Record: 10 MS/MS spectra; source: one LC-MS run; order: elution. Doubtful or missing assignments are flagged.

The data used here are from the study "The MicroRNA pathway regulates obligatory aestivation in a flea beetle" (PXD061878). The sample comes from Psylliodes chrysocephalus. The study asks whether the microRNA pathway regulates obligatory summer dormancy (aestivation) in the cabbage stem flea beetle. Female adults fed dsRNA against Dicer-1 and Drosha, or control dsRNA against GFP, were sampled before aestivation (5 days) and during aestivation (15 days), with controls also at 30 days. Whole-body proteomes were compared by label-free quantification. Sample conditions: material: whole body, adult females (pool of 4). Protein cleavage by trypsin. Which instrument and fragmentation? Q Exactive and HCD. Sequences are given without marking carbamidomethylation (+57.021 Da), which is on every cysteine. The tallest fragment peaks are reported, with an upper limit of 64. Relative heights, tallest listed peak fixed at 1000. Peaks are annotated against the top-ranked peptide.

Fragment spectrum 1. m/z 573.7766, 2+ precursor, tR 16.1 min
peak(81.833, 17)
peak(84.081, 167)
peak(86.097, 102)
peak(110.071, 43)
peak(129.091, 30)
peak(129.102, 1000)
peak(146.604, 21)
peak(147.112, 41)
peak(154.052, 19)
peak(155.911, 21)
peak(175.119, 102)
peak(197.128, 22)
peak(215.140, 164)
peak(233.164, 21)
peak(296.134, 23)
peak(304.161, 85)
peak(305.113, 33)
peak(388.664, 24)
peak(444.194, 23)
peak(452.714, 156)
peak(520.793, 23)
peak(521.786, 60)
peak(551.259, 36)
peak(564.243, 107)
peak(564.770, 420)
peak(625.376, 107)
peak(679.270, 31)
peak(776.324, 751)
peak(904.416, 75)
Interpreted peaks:
84.081  K-NH3 immonium
86.097  L/I immonium
175.119  y1+
215.140  a2+
304.161  y2+
388.664  y6++
452.714  y7++
564.243  y4+
564.770  p-H2O++
679.270  y5+
776.324  y6+
904.416  y7+
Rank 1: EIKPDMEER
Chance of being right: 95%
PTMs: none; Elemental formula: C47H79N13O18S

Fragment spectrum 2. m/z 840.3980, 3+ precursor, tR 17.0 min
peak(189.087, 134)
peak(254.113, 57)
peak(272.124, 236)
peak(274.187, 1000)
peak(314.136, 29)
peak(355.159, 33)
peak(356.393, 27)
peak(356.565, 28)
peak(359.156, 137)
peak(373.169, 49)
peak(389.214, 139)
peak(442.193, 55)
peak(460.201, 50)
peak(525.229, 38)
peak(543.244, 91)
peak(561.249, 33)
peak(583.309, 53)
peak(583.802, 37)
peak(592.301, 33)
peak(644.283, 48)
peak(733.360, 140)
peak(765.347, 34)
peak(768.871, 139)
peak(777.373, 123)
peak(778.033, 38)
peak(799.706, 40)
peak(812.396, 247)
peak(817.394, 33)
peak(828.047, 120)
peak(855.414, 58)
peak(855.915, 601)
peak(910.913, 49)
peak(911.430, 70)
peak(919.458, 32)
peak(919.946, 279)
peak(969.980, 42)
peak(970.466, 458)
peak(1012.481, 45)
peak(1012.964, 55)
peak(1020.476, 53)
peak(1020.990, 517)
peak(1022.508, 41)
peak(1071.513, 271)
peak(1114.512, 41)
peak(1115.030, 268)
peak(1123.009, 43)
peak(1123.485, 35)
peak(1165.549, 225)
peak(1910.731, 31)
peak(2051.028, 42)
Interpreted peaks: -
Rank 1: none found

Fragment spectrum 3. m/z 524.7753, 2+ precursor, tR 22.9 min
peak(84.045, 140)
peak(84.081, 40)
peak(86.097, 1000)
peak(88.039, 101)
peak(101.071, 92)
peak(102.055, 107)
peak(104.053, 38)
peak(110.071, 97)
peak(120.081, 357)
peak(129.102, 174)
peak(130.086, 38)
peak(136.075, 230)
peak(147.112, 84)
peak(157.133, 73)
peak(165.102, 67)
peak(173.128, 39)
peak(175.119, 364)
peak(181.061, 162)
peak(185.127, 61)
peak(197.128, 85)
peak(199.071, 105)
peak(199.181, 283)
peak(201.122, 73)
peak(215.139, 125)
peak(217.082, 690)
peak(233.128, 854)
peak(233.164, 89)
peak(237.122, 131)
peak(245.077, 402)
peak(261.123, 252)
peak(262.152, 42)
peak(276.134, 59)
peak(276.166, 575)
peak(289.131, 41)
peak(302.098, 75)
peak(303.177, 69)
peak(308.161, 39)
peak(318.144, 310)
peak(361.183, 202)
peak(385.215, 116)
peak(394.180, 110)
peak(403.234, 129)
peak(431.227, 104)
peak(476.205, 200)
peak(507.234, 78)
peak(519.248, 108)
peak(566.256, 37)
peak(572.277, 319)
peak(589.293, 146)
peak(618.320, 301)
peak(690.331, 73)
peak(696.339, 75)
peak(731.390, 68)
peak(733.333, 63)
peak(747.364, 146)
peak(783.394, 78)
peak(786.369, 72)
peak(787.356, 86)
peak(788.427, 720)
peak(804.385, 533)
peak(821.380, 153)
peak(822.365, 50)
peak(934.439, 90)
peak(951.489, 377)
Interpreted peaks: -
Rank 1: unidentified

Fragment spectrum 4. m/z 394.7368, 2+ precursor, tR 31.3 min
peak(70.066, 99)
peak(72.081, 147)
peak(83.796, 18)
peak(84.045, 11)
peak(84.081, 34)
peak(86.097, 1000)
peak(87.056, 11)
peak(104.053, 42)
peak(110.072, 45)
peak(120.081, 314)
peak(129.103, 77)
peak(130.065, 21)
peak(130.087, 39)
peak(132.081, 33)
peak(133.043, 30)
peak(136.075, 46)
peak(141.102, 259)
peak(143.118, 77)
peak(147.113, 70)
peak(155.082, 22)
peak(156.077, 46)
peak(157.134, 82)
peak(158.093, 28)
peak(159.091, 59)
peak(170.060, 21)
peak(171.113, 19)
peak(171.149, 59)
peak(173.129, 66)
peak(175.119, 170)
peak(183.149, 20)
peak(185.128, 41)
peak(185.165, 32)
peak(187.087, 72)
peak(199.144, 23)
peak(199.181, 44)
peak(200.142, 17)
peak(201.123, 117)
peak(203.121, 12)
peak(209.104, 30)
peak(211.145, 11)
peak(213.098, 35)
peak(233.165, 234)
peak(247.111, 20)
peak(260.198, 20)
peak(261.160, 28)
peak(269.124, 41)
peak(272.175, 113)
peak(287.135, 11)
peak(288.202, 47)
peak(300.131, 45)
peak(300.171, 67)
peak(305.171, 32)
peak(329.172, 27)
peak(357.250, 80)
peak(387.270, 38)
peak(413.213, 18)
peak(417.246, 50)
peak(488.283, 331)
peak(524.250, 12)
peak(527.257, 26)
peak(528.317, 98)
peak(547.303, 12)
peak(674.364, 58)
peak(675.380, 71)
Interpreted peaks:
70.066  P immonium
84.081  K-NH3 immonium
86.097  L/I immonium
87.056  N immonium
120.081  F immonium
129.103  y1-H2O+
130.087  y1-NH3+
147.113  y1+
183.149  int(PL-CO)
211.145  int(PL)
233.165  a2+
260.198  y2+
261.160  b2+
269.124  int(GNP)
300.171  b3-H2O+
357.250  y3+
528.317  y5+
675.380  y6+
Rank 1: LFGNPLK
Chance of being right: 60%

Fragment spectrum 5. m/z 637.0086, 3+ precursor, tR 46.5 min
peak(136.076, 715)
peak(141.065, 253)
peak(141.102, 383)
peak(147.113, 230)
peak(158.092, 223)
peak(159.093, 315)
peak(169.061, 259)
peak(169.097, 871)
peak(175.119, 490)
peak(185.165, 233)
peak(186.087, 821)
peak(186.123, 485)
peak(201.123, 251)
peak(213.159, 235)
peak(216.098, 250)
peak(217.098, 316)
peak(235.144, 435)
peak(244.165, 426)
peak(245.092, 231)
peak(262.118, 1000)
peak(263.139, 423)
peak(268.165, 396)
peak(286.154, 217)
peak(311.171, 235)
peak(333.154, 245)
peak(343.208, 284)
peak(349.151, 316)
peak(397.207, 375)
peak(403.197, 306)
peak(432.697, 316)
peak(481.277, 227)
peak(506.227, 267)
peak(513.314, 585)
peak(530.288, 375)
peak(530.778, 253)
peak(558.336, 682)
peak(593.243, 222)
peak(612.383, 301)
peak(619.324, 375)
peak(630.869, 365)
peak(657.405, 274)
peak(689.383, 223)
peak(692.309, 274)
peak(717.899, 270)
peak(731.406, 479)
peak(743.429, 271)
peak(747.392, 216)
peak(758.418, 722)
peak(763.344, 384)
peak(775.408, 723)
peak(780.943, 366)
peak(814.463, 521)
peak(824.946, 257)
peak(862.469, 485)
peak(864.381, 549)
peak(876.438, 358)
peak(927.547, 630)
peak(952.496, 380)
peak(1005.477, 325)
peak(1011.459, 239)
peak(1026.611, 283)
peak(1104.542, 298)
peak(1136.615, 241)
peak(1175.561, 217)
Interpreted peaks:
136.076  Y immonium
158.092  a2+
169.061  b2-NH3+
175.119  y1+
186.087  b2+
268.165  int(GLP)
343.208  y3+
349.151  b3+
513.314  y5+
612.383  y6+
630.869  y12++
731.406  y14++
743.429  y7+
780.943  y15++
814.463  y8+
862.469  y16++
927.547  y9+
1026.611  y10+
Rank 1: ANYVNSPHVIAMVGLPAR
Chance of being right: 99%
PTMs: none; Elemental formula: C85H137N25O23S

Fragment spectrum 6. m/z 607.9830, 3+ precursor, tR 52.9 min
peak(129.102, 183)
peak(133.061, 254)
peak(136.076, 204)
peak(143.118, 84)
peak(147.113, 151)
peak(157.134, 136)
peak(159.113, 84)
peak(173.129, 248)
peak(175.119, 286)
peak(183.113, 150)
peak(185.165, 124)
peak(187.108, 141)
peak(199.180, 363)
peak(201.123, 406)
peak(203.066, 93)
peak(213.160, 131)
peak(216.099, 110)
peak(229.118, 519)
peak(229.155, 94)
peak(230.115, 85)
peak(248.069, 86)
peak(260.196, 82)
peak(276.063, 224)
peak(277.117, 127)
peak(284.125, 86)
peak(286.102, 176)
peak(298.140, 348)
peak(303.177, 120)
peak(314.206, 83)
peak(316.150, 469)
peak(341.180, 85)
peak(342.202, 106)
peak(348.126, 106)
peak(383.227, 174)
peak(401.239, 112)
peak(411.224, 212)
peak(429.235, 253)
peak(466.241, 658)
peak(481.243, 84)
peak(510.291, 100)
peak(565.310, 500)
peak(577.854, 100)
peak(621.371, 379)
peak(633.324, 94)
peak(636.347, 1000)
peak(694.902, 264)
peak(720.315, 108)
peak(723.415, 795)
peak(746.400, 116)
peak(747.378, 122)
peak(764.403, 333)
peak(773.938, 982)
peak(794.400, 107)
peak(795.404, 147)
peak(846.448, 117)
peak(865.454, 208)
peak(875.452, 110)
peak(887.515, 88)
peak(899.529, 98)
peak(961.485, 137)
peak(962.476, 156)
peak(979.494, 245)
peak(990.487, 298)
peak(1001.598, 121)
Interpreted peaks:
175.119  y1+
248.069  a2+
276.063  b2+
314.206  int(LLS)
401.239  int(LLSS)
577.854  y11++
621.371  y12++
694.902  y13++
723.415  y14++
773.938  y15++
899.529  y9+
Rank 1: DCTGFSVRPVAGLLSSR
Chance of being right: 90%
PTMs: only the fixed ones; Elemental formula: C77H128N24O25S

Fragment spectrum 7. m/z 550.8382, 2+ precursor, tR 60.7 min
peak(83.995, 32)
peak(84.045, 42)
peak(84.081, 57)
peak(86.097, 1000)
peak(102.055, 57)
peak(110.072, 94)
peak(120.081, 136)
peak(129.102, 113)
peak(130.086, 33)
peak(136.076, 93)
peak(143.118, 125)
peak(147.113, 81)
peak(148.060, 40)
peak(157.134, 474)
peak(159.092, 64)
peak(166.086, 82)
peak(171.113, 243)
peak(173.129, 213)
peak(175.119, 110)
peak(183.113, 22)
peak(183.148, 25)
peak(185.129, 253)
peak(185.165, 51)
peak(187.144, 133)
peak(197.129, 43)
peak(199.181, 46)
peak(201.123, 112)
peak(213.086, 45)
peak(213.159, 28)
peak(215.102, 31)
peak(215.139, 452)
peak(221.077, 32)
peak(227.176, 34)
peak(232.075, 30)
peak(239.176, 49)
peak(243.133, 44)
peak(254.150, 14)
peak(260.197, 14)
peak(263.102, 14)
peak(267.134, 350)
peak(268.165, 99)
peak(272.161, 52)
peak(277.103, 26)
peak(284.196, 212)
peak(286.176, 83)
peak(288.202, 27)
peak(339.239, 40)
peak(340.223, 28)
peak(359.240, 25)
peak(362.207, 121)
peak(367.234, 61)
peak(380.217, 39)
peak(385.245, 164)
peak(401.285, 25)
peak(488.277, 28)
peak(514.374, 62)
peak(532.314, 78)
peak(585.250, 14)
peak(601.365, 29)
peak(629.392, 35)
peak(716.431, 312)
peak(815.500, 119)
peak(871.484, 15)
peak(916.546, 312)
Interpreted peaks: -
Rank 1: unknown

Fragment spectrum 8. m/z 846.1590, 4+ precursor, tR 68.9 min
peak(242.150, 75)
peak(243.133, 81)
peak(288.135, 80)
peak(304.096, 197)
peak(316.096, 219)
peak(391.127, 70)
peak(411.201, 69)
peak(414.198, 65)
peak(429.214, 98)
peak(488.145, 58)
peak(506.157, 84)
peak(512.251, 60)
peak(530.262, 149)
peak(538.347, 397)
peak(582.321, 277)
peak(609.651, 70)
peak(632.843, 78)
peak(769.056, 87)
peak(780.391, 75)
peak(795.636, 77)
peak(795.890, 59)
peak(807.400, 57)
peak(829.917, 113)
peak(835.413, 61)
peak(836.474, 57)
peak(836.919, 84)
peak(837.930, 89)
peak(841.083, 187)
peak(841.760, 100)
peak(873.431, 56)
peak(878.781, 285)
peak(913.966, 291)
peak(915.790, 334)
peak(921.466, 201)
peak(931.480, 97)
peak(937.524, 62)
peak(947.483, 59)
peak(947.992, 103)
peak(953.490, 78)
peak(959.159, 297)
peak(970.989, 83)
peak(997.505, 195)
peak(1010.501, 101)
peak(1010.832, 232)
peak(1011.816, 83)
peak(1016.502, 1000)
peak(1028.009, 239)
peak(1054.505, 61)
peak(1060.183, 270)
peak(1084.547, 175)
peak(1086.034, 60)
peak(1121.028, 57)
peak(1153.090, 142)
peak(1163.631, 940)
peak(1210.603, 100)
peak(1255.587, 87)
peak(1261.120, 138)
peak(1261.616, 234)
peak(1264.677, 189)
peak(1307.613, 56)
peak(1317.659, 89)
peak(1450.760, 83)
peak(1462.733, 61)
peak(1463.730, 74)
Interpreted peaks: -
Rank 1: no confident match

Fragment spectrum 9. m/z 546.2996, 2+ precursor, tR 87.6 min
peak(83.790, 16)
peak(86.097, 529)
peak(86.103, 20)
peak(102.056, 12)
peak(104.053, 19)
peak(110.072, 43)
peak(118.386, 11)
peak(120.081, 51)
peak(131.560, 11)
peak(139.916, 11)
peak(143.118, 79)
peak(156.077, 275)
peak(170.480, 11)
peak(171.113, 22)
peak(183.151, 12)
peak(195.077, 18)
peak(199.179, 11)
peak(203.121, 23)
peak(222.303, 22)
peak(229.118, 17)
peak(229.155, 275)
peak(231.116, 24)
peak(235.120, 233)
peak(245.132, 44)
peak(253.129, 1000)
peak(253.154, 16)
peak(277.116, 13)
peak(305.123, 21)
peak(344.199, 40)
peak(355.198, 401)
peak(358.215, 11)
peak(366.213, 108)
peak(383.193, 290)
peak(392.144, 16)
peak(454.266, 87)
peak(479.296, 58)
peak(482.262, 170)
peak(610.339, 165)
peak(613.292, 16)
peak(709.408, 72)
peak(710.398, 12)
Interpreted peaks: -
Rank 1: unassigned

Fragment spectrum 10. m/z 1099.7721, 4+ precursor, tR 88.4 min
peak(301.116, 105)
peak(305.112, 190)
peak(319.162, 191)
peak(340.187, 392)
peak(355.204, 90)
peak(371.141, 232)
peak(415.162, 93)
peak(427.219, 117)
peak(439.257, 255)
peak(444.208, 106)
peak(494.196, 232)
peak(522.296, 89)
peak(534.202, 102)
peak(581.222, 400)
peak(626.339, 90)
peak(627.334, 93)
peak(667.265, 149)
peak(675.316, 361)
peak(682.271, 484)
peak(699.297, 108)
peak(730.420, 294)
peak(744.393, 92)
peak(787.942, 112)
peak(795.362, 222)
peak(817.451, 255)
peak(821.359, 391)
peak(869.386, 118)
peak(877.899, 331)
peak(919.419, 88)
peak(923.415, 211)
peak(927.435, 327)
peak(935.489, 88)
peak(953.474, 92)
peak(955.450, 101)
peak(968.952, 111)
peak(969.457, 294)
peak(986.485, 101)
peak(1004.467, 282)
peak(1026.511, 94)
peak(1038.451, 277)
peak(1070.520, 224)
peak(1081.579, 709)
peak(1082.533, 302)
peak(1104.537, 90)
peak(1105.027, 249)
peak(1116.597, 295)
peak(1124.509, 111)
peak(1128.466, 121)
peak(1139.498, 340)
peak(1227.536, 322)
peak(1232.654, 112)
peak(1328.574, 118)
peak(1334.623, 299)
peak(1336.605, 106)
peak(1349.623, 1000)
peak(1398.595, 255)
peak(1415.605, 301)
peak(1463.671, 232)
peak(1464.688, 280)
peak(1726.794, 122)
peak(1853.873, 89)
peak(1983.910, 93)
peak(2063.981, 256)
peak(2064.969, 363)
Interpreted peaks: -
Rank 1: unknown